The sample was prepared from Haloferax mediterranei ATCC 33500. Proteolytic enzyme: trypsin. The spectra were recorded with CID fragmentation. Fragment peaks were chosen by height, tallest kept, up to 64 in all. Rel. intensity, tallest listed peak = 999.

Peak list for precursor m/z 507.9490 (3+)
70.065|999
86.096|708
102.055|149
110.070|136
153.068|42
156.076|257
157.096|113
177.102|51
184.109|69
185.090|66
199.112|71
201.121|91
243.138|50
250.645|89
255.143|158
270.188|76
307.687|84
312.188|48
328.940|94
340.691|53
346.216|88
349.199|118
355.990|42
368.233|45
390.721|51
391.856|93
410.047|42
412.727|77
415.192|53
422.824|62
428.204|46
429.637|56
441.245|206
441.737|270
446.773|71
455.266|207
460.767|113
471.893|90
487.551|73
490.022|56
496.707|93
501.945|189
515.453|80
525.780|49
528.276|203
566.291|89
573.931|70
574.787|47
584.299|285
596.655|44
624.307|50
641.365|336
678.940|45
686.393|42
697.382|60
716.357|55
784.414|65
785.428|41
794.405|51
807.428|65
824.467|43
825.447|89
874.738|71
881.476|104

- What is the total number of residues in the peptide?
  13 residues in total.

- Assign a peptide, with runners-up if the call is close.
  LREELPSLESLVH
Certainty: confident, 99%

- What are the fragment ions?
  156.076 (y1 +H) | 255.143 (y2 +V) | 368.233 (y3 +L) | 455.266 (y4 +S) | 584.299 (y5 +E) | 697.382 (y6 +L) | 349.199 (y6 2+) | 784.414 (y7 +S) | 881.476 (y8 +P) | 441.245 (y8 2+) | 270.188 (b2 +LR) | 528.276 (b4 +EE) | 641.365 (b5 +L) | 825.447 (b7 +PS) | 566.291 (y5-H2O) | 807.428 (b7-H2O) | 460.767 (b8-H2O 2+) | 525.780 (b9-NH3 2+) | 501.945 (p-H2O 3+) | 201.121 (internal SL) | 415.192 (internal REE) | 70.065 (imm P) | 86.096 (imm L/I) | 102.055 (imm E) | 110.070 (imm H)

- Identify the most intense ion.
  The identity of the m/z 70.065 peak is imm P: the immonium ion of proline.